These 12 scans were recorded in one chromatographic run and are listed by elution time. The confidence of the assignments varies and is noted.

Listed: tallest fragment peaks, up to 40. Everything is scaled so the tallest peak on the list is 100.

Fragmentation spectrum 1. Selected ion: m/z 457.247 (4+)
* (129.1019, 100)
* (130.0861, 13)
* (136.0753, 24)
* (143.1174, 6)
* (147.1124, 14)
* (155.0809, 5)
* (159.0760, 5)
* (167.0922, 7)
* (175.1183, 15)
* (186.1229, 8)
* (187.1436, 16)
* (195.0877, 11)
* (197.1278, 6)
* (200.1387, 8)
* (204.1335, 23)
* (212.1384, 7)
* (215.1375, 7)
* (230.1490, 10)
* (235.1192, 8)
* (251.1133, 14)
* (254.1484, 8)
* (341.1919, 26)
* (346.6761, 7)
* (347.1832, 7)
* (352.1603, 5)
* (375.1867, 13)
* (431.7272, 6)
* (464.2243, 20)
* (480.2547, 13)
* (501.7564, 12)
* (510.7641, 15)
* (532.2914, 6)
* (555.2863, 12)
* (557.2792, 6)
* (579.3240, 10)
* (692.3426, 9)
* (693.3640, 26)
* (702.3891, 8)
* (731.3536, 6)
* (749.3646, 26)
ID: TKPH[+15.9949]VNIGTIGHVDHGK (low) / TKP[+15.9949]HVNIGTIGHVDHGK (very low)
Too few site-determining ions to place the modification firmly.
Assignments for the leading candidate:
* 147.1124 = y1
* 204.1335 = y2
* 341.1919 = y3
* 555.2863 = y5
* 692.3426 = y6
* 346.6761 = y6 2+
* 749.3646 = y7
* 375.1867 = y7 2+
* 431.7272 = y8 2+
* 510.7641 = y10 2+
* 230.1490 = b2
* 480.2547 = b4
* 579.3240 = b5
* 693.3640 = b6
* 347.1832 = b6 2+
* 129.1019 = y1-H2O
* 130.0861 = y1-NH3
* 186.1229 = y2-H2O
* 731.3536 = y7-H2O
* 501.7564 = y10-H2O 2+
* 212.1384 = b2-H2O
* 159.0760 = int. GT
* 167.0922 = int. GH-CO
* 187.1436 = int. TI-CO
* 195.0877 = int. GH
* 197.1278 = int. TI-H2O
* 215.1375 = int. TI
* 251.1133 = int. PH[+15.9949]
* 352.1603 = int. HVD
* 464.2243 = int. PH[+15.9949]VN

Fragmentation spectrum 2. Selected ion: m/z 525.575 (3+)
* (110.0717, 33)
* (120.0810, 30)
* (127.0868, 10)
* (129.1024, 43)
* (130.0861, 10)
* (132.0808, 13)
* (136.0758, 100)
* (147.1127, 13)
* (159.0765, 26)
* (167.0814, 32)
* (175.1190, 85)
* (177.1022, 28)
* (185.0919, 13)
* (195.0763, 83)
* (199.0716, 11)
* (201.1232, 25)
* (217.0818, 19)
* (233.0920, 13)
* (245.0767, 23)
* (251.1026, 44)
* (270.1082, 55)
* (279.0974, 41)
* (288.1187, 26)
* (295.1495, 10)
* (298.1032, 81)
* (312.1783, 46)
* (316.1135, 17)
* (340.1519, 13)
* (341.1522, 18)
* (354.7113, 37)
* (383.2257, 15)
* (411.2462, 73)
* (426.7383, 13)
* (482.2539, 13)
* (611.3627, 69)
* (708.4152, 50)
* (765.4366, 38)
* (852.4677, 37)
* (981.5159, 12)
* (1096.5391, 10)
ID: [+57.0215]-EEYDESGPSIVHR (low) / EE[+57.0215]YDESGPSIVHR (very low) / E[+57.0215]EYDESGPSIVHR (very low)
Too few site-determining ions to place the modification firmly.
Assignments for the leading candidate:
* 175.1190 = y1
* 312.1783 = y2
* 411.2462 = y3
* 611.3627 = y5
* 708.4152 = y6
* 354.7113 = y6 2+
* 765.4366 = y7
* 383.2257 = y7 2+
* 852.4677 = y8
* 426.7383 = y8 2+
* 981.5159 = y9
* 1096.5391 = y10
* 316.1135 = b2
* 295.1495 = y2-NH3
* 482.2539 = y9-H2O 2+
* 298.1032 = b2-H2O
* 159.0765 = a1
* 288.1187 = a2
* 167.0814 = int. PS-H2O
* 185.0919 = int. PS
* 199.0716 = int. ES-H2O
* 201.1232 = int. SI
* 217.0818 = int. ES
* 245.0767 = int. DE
* 251.1026 = int. YD-CO
* 279.0974 = int. YD
* 110.0717 = H immonium
* 136.0758 = Y immonium

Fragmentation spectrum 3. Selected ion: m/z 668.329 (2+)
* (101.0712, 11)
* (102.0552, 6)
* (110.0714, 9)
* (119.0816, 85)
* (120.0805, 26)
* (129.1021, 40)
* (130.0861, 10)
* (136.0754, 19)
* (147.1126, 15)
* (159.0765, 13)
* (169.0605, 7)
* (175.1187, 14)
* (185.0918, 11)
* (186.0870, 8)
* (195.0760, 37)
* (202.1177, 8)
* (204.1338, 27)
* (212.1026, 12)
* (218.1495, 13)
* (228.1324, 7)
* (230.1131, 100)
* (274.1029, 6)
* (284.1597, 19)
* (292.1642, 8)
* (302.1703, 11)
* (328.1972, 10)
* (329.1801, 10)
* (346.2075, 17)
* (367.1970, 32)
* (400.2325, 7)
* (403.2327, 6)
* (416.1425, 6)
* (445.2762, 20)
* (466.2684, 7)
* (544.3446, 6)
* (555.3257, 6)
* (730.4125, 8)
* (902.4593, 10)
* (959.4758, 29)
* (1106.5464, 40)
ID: TQFGGDE[+57.0215]VVQAK (medium) / TQFGGD[+57.0215]EVVQAK (very low)
Too few site-determining ions to place the modification firmly.
Assignments for the leading candidate:
* 147.1126 = y1
* 218.1495 = y2
* 346.2075 = y3
* 445.2762 = y4
* 544.3446 = y5
* 730.4125 = y6
* 902.4593 = y8
* 959.4758 = y9
* 1106.5464 = y10
* 230.1131 = b2
* 129.1021 = y1-H2O
* 130.0861 = y1-NH3
* 328.1972 = y3-H2O
* 329.1801 = y3-NH3
* 212.1026 = b2-H2O
* 202.1177 = a2
* 228.1324 = int. VQ
* 416.1425 = int. GGDE[+57.0215]
* 101.0712 = Q immonium
* 120.0805 = F immonium

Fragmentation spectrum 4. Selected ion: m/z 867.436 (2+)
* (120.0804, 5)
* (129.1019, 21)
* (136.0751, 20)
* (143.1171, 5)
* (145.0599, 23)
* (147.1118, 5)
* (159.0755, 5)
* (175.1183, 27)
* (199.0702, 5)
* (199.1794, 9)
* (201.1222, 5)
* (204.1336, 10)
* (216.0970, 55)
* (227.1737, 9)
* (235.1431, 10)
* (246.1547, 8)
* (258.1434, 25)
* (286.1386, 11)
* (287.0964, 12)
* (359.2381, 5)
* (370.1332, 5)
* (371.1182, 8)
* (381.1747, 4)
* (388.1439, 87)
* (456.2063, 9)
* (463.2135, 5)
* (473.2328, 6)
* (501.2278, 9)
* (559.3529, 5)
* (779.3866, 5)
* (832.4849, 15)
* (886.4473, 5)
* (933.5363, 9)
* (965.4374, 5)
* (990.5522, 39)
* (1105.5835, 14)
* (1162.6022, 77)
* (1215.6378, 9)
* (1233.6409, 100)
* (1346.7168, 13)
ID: TND[+57.0215]IAGDGTTTATVLAR (medium)
Assignments:
* 175.1183 = y1
* 246.1547 = y2
* 359.2381 = y3
* 559.3529 = y5
* 832.4849 = y8
* 933.5363 = y9
* 990.5522 = y10
* 1105.5835 = y11
* 1162.6022 = y12
* 1233.6409 = y13
* 1346.7168 = y14
* 216.0970 = b2
* 388.1439 = b3
* 501.2278 = b4
* 1215.6378 = y13-H2O
* 199.0702 = b2-NH3
* 370.1332 = b3-H2O
* 371.1182 = b3-NH3
* 473.2328 = a4
* 159.0755 = int. GT
* 201.1222 = int. TV
* 258.1434 = int. D[+57.0215]I-CO
* 286.1386 = int. D[+57.0215]I
* 287.0964 = int. ND[+57.0215]

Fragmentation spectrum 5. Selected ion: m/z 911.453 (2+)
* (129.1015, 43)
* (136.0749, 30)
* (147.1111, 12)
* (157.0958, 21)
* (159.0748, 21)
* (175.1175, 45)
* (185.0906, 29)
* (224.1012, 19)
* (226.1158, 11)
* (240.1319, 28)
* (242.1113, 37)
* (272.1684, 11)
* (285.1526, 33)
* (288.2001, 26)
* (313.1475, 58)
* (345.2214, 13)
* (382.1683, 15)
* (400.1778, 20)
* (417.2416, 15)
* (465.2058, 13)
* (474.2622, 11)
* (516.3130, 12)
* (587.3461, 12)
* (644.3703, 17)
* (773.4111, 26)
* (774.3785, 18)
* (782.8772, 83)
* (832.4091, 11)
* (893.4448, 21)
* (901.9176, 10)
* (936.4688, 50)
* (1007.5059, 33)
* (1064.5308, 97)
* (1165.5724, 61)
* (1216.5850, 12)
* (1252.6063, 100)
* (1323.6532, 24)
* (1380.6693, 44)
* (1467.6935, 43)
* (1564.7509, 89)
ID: ASVPSGASTGAYE[+57.0215]AVELR (medium) / ASVPSGASTGAYEAVE[+57.0215]LR (very low)
Too few site-determining ions to place the modification firmly.
Assignments for the leading candidate:
* 175.1175 = y1
* 288.2001 = y2
* 417.2416 = y3
* 516.3130 = y4
* 587.3461 = y5
* 773.4111 = y6
* 936.4688 = y7
* 1007.5059 = y8
* 1064.5308 = y9
* 1165.5724 = y10
* 1252.6063 = y11
* 1323.6532 = y12
* 1380.6693 = y13
* 1467.6935 = y14
* 1564.7509 = y15
* 782.8772 = y15 2+
* 832.4091 = y16 2+
* 159.0748 = b2
* 240.1319 = b3-H2O
* 157.0958 = int. PS-CO
* 185.0906 = int. PS
* 224.1012 = int. PSG-H2O
* 242.1113 = int. PSG
* 313.1475 = int. PSGA
* 400.1778 = int. PSGAS
* 136.0749 = Y immonium

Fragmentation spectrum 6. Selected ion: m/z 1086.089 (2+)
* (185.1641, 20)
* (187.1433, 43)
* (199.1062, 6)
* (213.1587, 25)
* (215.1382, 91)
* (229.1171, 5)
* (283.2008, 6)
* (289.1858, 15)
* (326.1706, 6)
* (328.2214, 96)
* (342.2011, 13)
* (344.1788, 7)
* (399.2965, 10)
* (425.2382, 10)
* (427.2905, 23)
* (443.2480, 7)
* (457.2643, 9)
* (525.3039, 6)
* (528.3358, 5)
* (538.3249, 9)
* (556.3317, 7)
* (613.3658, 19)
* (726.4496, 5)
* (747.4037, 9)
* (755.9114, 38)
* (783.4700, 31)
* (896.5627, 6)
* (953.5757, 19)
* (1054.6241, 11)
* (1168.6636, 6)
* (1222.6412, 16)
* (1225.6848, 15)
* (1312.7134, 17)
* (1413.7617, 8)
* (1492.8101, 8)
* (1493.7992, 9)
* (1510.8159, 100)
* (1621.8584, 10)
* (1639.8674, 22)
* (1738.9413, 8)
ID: not identified

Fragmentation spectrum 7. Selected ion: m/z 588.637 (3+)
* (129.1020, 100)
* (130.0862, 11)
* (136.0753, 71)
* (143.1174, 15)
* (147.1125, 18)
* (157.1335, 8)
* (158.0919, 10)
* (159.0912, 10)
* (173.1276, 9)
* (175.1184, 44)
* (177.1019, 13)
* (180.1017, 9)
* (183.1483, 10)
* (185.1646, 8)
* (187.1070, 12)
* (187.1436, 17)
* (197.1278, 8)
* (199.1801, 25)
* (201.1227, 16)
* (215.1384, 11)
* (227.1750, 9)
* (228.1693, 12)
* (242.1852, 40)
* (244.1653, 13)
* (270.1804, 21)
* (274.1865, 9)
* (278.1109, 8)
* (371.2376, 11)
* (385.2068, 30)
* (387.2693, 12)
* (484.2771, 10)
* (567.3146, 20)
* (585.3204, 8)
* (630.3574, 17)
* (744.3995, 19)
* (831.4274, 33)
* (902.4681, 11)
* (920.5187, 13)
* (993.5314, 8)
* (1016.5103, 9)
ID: [+57.0215]-VLDVTYNASNNELVR (medium)
Assignments:
* 175.1184 = y1
* 274.1865 = y2
* 387.2693 = y3
* 630.3574 = y5
* 744.3995 = y6
* 831.4274 = y7
* 902.4681 = y8
* 1016.5103 = y9
* 270.1804 = b2
* 385.2068 = b3
* 484.2771 = b4
* 585.3204 = b5
* 158.0919 = y1-NH3
* 567.3146 = b5-H2O
* 129.1020 = a1
* 242.1852 = a2
* 173.1276 = int. VT-CO
* 201.1227 = int. VT
* 278.1109 = int. YN
* 136.0753 = Y immonium

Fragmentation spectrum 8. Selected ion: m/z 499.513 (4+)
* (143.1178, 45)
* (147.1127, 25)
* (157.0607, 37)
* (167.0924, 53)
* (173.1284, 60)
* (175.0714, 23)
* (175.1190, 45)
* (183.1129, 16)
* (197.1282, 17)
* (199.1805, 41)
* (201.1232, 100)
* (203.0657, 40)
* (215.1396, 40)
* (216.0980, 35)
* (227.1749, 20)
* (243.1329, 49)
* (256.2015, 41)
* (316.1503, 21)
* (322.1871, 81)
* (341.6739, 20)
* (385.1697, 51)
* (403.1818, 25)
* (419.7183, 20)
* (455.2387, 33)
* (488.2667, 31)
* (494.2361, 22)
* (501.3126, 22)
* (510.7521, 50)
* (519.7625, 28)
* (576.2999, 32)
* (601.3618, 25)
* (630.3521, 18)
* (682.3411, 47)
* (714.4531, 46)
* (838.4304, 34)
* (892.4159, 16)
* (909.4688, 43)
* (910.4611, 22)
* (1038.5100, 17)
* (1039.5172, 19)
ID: SDISLSQLLEAGVH[+57.0215]FGHK (medium) / SDISLSQLLEAGVHFGH[+57.0215]K (very low)
Too few site-determining ions to place the modification firmly.
Assignments for the leading candidate:
* 147.1127 = y1
* 682.3411 = y5
* 341.6739 = y5 2+
* 838.4304 = y7
* 419.7183 = y7 2+
* 909.4688 = y8
* 455.2387 = y8 2+
* 1038.5100 = y9
* 519.7625 = y9 2+
* 576.2999 = y10 2+
* 203.0657 = b2
* 316.1503 = b3
* 403.1818 = b4
* 510.7521 = y9-H2O 2+
* 385.1697 = b4-H2O
* 175.0714 = a2
* 1039.5172 = y9 isotope

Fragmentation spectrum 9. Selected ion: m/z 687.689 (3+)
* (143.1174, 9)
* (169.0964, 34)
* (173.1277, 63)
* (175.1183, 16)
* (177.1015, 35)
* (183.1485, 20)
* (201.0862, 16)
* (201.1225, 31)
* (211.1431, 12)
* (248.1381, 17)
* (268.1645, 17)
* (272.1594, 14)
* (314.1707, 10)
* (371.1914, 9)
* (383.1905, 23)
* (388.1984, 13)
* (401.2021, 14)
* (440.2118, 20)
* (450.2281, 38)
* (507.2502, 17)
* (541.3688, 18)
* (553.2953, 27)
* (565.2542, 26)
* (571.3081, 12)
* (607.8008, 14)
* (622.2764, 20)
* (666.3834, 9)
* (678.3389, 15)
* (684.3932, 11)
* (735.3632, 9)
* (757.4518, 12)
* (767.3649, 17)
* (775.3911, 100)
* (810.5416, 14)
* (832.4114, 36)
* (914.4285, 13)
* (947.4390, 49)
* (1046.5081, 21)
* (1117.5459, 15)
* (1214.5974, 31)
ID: SIAELGIYPAVD[+57.0215]PLDSTSR (medium) / SIAELGIYPAVDPLD[+57.0215]STSR (very low)
Too few site-determining ions to place the modification firmly.
Assignments for the leading candidate:
* 175.1183 = y1
* 450.2281 = y4
* 565.2542 = y5
* 678.3389 = y6
* 775.3911 = y7
* 388.1984 = y7 2+
* 947.4390 = y8
* 1046.5081 = y9
* 1117.5459 = y10
* 1214.5974 = y11
* 607.8008 = y11 2+
* 201.1225 = b2
* 272.1594 = b3
* 401.2021 = b4
* 571.3081 = b6
* 684.3932 = b7
* 383.1905 = b4-H2O
* 553.2953 = b6-H2O
* 666.3834 = b7-H2O
* 173.1277 = a2
* 169.0964 = int. PA
* 183.1485 = int. PL-CO
* 201.0862 = int. AE
* 211.1431 = int. PL
* 268.1645 = int. PAV
* 314.1707 = int. IAE
* 371.1914 = int. AELG
* 440.2118 = int. PAVD[+57.0215]

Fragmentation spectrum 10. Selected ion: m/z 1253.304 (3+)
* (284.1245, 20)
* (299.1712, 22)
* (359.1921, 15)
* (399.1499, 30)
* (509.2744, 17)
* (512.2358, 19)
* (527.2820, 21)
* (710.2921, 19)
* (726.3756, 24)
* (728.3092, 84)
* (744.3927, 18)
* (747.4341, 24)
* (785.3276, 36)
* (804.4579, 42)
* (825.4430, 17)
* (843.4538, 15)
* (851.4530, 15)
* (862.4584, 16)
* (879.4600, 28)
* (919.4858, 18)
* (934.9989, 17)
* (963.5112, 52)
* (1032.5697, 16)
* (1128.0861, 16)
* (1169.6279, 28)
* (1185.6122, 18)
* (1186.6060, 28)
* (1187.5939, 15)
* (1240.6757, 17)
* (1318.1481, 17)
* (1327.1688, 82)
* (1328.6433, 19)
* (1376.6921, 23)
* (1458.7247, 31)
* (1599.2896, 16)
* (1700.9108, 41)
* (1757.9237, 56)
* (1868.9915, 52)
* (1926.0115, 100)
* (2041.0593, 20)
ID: GSITSVQAVYVPADDLTDPAPATTFAHLD[+57.0215]ATTVLSR (very low)
Assignments:
* 747.4341 = y7
* 919.4858 = y8
* 1032.5697 = y9
* 1169.6279 = y10
* 1240.6757 = y11
* 1757.9237 = y16
* 879.4600 = y16 2+
* 1926.0115 = y18
* 963.5112 = y18 2+
* 2041.0593 = y19
* 1128.0861 = y21 2+
* 1185.6122 = y22 2+
* 1327.1688 = y25 2+
* 1376.6921 = y26 2+
* 359.1921 = b4
* 744.3927 = b8
* 843.4538 = b9
* 1318.1481 = y25-H2O 2+
* 527.2820 = b6-H2O
* 726.3756 = b8-H2O
* 825.4430 = b9-H2O
* 284.1245 = int. PAD
* 299.1712 = int. VQA
* 399.1499 = int. PADD
* 512.2358 = int. PADDL

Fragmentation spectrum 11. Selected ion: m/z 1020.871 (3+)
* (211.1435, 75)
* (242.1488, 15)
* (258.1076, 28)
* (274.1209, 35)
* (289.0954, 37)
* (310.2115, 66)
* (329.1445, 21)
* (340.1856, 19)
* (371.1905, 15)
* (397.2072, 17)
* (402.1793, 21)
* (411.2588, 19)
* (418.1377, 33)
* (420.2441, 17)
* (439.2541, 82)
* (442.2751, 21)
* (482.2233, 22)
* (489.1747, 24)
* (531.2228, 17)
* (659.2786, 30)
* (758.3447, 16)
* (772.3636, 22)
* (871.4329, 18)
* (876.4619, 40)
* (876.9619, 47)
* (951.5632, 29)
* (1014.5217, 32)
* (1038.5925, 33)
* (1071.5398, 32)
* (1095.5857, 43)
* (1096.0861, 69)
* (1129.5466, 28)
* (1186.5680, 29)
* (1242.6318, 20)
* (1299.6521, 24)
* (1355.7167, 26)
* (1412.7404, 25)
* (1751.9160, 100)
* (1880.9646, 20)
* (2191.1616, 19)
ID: IC[+57.0215]QEAGLVPIVEPEILIDGTH[+57.0215]DLATTAK (low) / IC[+57.0215]QEAGLVPIVEPEILIDGTHD[+57.0215]LATTAK (very low)
Too few site-determining ions to place the modification firmly.
Assignments for the leading candidate:
* 420.2441 = y4
* 1014.5217 = y9
* 1071.5398 = y10
* 1186.5680 = y11
* 1299.6521 = y12
* 1412.7404 = y13
* 1751.9160 = y16
* 876.4619 = y16 2+
* 1880.9646 = y17
* 1095.5857 = y20 2+
* 274.1209 = b2
* 402.1793 = b3
* 531.2228 = b4
* 659.2786 = b6
* 772.3636 = b7
* 871.4329 = b8
* 242.1488 = int. AGL
* 258.1076 = int. EAG
* 310.2115 = int. LVP
* 329.1445 = int. QEA
* 340.1856 = int. PEI
* 371.1905 = int. EAGL
* 418.1377 = int. C[+57.0215]QE
* 439.2541 = int. PIVE
* 489.1747 = int. C[+57.0215]QEA
* 876.9619 = y16 2+ isotope
* 1096.0861 = y20 2+ isotope

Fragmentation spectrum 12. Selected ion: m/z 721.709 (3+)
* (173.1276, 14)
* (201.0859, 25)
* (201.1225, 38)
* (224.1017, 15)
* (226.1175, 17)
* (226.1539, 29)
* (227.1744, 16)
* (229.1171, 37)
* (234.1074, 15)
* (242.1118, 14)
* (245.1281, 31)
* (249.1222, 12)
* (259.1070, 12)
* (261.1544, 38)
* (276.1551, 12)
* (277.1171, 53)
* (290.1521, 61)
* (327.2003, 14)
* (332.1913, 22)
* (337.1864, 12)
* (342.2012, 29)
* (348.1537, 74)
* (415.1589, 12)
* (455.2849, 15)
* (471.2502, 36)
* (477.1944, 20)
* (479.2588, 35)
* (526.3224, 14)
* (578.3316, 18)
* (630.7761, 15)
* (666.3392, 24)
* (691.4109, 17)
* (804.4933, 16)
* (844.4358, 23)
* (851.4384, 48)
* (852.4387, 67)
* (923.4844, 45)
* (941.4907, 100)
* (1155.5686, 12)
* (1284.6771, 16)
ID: [+57.0215]-M[+15.9949]LNEDELRDAVLLVFANK (very low)
Assignments:
* 261.1544 = y2
* 332.1913 = y3
* 479.2588 = y4
* 578.3316 = y5
* 691.4109 = y6
* 804.4933 = y7
* 923.4844 = y16 2+
* 630.7761 = b10 2+
* 415.1589 = b3-NH3
* 290.1521 = a2

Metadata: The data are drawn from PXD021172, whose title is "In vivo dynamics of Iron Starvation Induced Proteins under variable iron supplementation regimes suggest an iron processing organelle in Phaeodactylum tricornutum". Sampled organism(s): Phaeodactylum tricornutum. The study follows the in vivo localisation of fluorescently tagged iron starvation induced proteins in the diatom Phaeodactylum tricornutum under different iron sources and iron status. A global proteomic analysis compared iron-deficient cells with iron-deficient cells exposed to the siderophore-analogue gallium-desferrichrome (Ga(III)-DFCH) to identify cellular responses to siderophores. Digestion protease: trypsin. Instrument for these spectra: Q Exactive Plus.